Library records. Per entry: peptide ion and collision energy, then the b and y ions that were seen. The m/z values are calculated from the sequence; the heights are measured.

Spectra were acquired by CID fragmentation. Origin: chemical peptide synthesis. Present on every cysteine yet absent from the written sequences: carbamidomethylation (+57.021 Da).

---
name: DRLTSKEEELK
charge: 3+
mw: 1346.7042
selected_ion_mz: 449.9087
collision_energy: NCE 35
mz: [130.602, 147.113, 195.123, 243.637, 260.197, 272.135, 324.166, 351.201, 385.219, 388.213, 389.239, 415.722, 431.729, 480.243, 482.253, 486.267, 518.282, 538.795, 544.765, 573.299, 601.307, 616.846, 647.325, 701.394, 775.420, 830.437, 862.452]
intensity: [65, 152, 43, 65, 1000, 87, 11, 33, 98, 141, 76, 217, 130, 185, 33, 381, 272, 54, 902, 511, 294, 22, 456, 206, 22, 43, 22]
assignment: ["y2(2+)", "y1", "y3(2+)", "b4(2+)", "y2", "b2", "y5(2+)", "b6(2+)", "b3", "y6(2+)", "y3", "b7(2+)", "y7(2+)", "b8(2+)", "y8(2+)", "b4", "y4", "y9(2+)", "b9(2+)", "b5", "b10(2+)", "y10(2+)", "y5", "b6", "y6", "b7", "y7"]

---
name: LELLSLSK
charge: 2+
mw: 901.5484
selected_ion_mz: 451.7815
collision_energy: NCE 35
mz: [234.145, 243.134, 347.229, 356.218, 434.261, 469.302, 547.345, 660.429, 789.472]
intensity: [10, 480, 20, 100, 130, 30, 190, 1000, 70]
assignment: ["y2", "b2", "y3", "b3", "y4", "b4", "y5", "y6", "y7"]

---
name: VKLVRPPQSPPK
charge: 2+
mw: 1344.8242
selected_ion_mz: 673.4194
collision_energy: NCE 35
mz: [228.171, 244.166, 341.255, 347.242, 428.250, 440.323, 453.761, 459.798, 503.296, 551.840, 556.309, 559.838, 596.424, 600.367, 623.885, 653.362, 693.477, 750.414, 906.516, 918.588, 1005.584, 1102.673, 1118.668, 1199.726]
intensity: [64, 106, 489, 117, 149, 85, 21, 21, 64, 202, 32, 340, 1000, 149, 255, 43, 32, 947, 330, 245, 968, 32, 404, 32]
assignment: ["b2", "y2", "b3", "b6(2+)", "y4", "b4", "y8(2+)", "b8(2+)", "y9(2+)", "b10(2+)", "y5", "y10(2+)", "b5", "b11(2+)", "y11(2+)", "y6", "b6", "y7", "y8", "b8", "y9", "b10", "y10", "b11"]

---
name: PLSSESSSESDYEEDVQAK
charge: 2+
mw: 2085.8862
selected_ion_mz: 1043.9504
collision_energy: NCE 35
mz: [298.176, 346.208, 385.208, 445.277, 514.251, 560.304, 601.283, 688.315, 689.346, 775.347, 818.389, 904.389, 938.882, 981.452, 991.421, 995.424, 1096.479, 1106.448, 1183.511, 1269.512, 1312.554, 1398.554, 1399.586, 1486.618, 1527.597, 1573.650, 1642.624, 1702.693, 1741.692, 1789.725, 1869.751, 1876.757, 1940.788]
intensity: [20, 60, 30, 190, 140, 180, 90, 50, 240, 40, 290, 200, 120, 670, 80, 20, 360, 430, 1000, 140, 460, 140, 710, 530, 130, 790, 350, 150, 190, 170, 110, 230, 70]
assignment: ["b3", "y3", "b4", "y4", "b5", "y5", "b6", "b7", "y6", "b8", "y7", "b9", "y17(2+)", "y8", "b10", "y18(2+)", "y9", "b11", "y10", "b12", "y11", "b13", "y12", "y13", "b14", "y14", "b15", "y15", "b16", "y16", "b17", "y17", "b18"]

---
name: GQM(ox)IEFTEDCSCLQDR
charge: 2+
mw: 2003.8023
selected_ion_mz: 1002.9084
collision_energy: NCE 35
mz: [290.146, 333.123, 418.204, 446.207, 527.208, 531.289, 575.249, 591.729, 642.253, 691.319, 722.318, 778.351, 780.309, 823.365, 910.368, 938.382, 952.408, 974.398, 1053.409, 1067.435, 1182.451, 1227.466, 1283.499, 1314.498, 1430.568, 1474.528, 1559.610, 1587.612, 1672.694, 1715.671, 1819.729, 1830.698]
intensity: [50, 100, 250, 100, 20, 240, 200, 80, 20, 290, 260, 470, 40, 190, 430, 520, 190, 10, 820, 180, 680, 110, 1000, 90, 940, 70, 510, 120, 160, 110, 10, 80]
assignment: ["y2", "b3", "y3", "b4", "y8(2+)", "y4", "b5", "y9(2+)", "y10(2+)", "y5", "b6", "y6", "y12(2+)", "b7", "y14(2+)", "y7", "b8", "y15(2+)", "y8", "b9", "y9", "b10", "y10", "b11", "y11", "b12", "y12", "b13", "y13", "b14", "y14", "b15"]